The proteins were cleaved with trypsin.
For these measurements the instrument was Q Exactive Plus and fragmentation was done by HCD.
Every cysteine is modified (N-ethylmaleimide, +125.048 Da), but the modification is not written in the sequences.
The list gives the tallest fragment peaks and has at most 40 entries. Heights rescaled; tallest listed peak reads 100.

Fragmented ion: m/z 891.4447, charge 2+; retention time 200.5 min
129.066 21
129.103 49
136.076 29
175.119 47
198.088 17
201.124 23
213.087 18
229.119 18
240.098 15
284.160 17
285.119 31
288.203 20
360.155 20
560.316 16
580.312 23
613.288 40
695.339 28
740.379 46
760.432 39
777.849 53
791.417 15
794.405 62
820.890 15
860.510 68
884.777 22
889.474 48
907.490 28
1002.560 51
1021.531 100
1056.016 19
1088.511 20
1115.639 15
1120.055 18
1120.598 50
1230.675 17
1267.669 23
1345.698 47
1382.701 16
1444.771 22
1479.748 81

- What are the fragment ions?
  y1 at 175.12, y2 at 288.20, y4 at 580.31, y5 at 695.34, y6 at 794.41, y7 at 907.49, y8 at 1021.53, y9 at 1120.60, y10 at 1267.67, y11 at 1382.70, y12 at 1479.75, y12(2+) at 740.38, b2 at 129.07, y7-H2O at 889.47, b3-H2O at 198.09, b4-H2O at 285.12, int(PD) at 213.09, int(PDF) at 360.16, immonium Y at 136.08

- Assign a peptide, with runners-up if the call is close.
  GASSPDFVNIVDYELR (probable, 90%)

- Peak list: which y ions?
  y1, y2, y4, y5, y6, y7, y8, y9, y10, y11 and y12.

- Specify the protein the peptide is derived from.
  G9a, isoform B (G9a, M9PGH7), residues 1109 to 1124.

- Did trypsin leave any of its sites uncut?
  None were missed.

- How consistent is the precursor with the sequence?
  The mass error is +6.5 ppm, as the calculated m/z is 891.4389.